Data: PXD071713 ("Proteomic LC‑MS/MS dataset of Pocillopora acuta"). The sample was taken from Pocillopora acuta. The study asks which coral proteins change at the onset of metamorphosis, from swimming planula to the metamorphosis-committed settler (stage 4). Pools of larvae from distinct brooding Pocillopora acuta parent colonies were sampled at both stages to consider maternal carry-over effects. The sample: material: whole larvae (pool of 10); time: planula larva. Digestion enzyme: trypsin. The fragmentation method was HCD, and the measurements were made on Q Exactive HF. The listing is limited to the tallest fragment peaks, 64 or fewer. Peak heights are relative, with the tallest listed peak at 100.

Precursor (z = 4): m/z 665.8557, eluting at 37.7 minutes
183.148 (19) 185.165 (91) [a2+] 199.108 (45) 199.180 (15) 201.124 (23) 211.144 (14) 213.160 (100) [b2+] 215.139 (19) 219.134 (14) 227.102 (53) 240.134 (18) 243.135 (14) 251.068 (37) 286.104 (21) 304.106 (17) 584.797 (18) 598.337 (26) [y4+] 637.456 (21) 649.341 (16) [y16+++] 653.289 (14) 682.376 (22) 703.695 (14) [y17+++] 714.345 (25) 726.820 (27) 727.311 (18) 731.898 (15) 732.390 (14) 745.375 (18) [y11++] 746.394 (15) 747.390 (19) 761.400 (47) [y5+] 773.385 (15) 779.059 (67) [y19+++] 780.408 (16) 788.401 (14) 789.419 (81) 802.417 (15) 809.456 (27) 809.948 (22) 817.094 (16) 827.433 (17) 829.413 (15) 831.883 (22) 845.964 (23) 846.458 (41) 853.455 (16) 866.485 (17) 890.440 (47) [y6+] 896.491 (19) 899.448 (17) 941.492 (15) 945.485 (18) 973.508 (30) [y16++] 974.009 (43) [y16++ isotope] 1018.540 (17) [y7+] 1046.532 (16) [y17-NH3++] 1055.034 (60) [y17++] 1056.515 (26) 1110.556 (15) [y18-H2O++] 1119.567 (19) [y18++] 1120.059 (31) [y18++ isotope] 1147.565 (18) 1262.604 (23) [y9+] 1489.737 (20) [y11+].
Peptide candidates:
#1 VLLPEYGGTKINLDEKEYFIYR | 99%
Mods: none
Elemental formula: C125H190N28O36
Mass error: +1.5 ppm
Backbone bonds with an ion: 11 of 21
Protein: 10 kDa heat shock protein, mitochondrial (PMEA_00014317, A0AAU9WYB0)
Neutral mass: 2659.394 Da